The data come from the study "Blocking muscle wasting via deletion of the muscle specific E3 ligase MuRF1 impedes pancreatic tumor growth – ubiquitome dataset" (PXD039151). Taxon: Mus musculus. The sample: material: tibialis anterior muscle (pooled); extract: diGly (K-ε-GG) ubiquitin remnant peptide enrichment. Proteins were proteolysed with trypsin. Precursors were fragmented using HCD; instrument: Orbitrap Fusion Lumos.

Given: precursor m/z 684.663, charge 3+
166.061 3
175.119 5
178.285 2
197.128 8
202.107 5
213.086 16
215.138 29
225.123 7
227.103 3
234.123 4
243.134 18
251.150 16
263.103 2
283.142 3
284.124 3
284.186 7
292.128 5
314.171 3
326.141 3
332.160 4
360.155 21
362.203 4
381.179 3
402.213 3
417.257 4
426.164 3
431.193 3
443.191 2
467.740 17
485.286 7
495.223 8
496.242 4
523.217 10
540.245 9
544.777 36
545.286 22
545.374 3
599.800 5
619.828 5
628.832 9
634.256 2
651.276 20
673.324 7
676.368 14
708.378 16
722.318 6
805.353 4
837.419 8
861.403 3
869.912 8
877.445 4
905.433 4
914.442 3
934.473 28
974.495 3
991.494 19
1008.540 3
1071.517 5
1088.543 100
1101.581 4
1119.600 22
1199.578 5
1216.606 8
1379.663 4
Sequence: ELAPDFYQPGPEYQK(+114.04)R
P(correct): 0.99
Modified residues: a diglycine remnant of ubiquitin on K15; Formula: C93H134N24O29; Theoretical neutral mass: 2050.9749 Da; Intensity explained: 69%; Bond coverage: 11 of 15; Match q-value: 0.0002; Source protein: Junctophilin-2 (Jph2, Q9ET78); Protein positions: 415-430; Organism: Mus musculus; Order not fixed by the main ion series: E1-L2, P4-F6, Y13-Q14
Peak labels: 175.119 = y1, 213.086 = internal PD, 215.138 = a2, 225.123 = b2-H2O, 227.103 = internal PE, 243.134 = b2, 263.103 = internal DF, 283.142 = internal QPG, 284.124 = internal APD, 292.128 = internal YQ, 314.171 = b3, 360.155 = internal PDF, 381.179 = internal PGPE, 417.257 = y2, 426.164 = internal DFY, 431.193 = internal APDF, 467.740 = y6++, 523.217 = internal PDFY, 544.777 = y8++, 599.800 = y9-H2O++, 651.276 = internal PDFYQ, 673.324 = b6, 708.378 = y4, 837.419 = y5, 861.403 = y13-NH3++, 869.912 = y13++, 905.433 = y14++, 934.473 = y6, 991.494 = y7, 1071.517 = y8-NH3, 1088.543 = y8, 1199.578 = y9-NH3, 1216.606 = y9, 1379.663 = y10